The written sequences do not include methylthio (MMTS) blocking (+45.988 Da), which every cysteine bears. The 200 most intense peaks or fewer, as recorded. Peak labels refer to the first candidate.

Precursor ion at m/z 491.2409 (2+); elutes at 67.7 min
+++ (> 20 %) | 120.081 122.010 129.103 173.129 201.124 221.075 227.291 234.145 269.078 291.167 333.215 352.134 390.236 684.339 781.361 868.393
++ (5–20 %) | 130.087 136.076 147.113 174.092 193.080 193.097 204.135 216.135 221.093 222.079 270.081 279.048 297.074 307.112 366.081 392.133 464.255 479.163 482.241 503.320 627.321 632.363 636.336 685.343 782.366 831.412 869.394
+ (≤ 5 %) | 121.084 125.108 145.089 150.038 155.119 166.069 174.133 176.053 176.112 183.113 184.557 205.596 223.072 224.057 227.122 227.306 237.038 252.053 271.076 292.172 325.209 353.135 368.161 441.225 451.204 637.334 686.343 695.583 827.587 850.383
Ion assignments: y1 = 147.11 | y2 = 204.14 | y3 = 291.17 | y4 = 390.24 | y5 = 503.32 | y6 = 632.36 | y7 = 781.36 | y8 = 868.39 | b2 = 201.12 | b4 = 479.16 | y1-H2O = 129.10 | y1-NH3 = 130.09 | y8-H2O = 850.38 | b2-H2O = 183.11 | a2 = 173.13 | parent-H2O++ = 482.24 | internal SCE = 366.08 | internal CEI = 392.13 | a2 M+1 = 174.13 | y3 M+1 = 292.17 | y7 M+1 = 782.37 | y8 M+1 = 869.39
Sequence: LSCEIVSGK - 0.99
Elemental formula: C40H72N10O14S2
Error: +0.2 ppm
Explained intensity: 34%
Bond coverage: 8 of 8

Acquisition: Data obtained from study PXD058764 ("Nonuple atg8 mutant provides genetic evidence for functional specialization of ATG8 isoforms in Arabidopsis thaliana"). Species sampled: Arabidopsis thaliana. Recorded for this sample: strain: Col-0; material: seedlings, 7-day-old; extract: streptavidin pull-down of biotinylated proteins, on-bead trypsin digest. The proteins were cleaved with trypsin. Fragmentation: HCD; instrument: Orbitrap Exploris 480.